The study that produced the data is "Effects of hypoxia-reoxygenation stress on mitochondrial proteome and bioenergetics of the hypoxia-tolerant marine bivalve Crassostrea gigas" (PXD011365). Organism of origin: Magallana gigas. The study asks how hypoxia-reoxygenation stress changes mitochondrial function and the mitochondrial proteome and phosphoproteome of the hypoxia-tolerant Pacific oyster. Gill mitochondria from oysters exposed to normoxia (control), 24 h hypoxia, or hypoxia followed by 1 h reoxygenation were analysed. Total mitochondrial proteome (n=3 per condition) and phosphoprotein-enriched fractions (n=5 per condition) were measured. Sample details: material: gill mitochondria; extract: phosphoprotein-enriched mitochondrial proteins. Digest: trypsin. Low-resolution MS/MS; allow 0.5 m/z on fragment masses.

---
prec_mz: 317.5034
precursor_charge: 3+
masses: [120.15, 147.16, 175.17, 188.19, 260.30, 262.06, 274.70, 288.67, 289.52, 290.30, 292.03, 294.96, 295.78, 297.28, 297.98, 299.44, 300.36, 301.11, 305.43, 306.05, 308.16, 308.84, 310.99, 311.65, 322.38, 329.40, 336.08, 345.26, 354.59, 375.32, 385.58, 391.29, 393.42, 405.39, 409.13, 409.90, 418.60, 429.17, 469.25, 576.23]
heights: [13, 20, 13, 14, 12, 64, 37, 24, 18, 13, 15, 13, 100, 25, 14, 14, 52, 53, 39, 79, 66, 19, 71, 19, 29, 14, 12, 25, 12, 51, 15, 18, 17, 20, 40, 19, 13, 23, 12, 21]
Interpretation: NKADFLDK
Reliability: confident, 98%
PTMs: none | Explained intensity: 26% | Bonds covered: 6 of 7 | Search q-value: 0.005
Assigned peaks: y1 (147.16); y2 (262.06); y3 (375.32); y3^2+ (188.19); y6^2+ (354.59); y7^2+ (418.60); b4 (429.17); b5 (576.23); b5^2+ (288.67); b6^2+ (345.26); prec-H2O^3+ (311.65); immonium F (120.15)